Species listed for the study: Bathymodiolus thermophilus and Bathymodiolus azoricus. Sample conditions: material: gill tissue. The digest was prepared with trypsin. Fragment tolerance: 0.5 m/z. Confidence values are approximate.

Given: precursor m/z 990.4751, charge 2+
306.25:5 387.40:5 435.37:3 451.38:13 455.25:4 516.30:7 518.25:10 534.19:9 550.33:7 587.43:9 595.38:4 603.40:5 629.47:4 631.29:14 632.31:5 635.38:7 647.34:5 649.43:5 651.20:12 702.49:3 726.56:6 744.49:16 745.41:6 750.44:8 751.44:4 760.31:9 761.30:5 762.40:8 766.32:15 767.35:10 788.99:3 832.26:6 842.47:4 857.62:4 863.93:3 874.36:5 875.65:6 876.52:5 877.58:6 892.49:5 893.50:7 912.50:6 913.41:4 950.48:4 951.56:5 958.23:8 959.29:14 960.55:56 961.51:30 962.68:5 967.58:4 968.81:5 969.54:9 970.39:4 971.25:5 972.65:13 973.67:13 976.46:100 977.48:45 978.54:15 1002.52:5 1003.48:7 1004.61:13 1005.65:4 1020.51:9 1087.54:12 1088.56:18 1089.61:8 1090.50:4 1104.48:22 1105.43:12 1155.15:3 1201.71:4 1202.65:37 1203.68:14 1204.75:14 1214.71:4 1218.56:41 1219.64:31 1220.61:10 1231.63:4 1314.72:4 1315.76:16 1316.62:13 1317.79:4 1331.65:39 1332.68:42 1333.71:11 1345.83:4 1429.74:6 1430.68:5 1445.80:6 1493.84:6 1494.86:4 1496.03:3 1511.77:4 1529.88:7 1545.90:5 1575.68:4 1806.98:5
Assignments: y_3 (451.38), b_5-H2O (518.25), y_4 (550.33), b_6-H2O (631.29), b_6-H2O iso1 (632.31), y_5 (651.20), b_7-H2O (744.49), b_7-H2O iso1 (745.41), b_7 (762.40), y_6 (766.32), y_6 iso1 (767.35), y_8 (976.46), y_8 iso1 (977.48), b_9 (1004.61), b_9 iso1 (1005.65), y_9-NH3 (1087.54), y_9 (1104.48), y_9 iso1 (1105.43), b_11 (1214.71), y_10 (1218.56), y_10 iso1 (1219.64), y_11-NH3 (1314.72), y_11 (1331.65), b_13 (1430.68), b_14-H2O (1511.77), b_14 (1529.88), y_13 (1575.68)
Putative IDs:
  ETSSMIINQPLDTVEM[+15.9949]R | confident
Chemical formula: C81H138N22O31S2
Monoisotopic mass: 1978.9340 Da
Precursor error: +0.8 ppm
Bonds covered: 9 of 16
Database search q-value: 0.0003
Measured neutral mass: 1978.936 Da
Order not shown by the fragments: E1-S4, M5-I6, P10-L11, E15-R17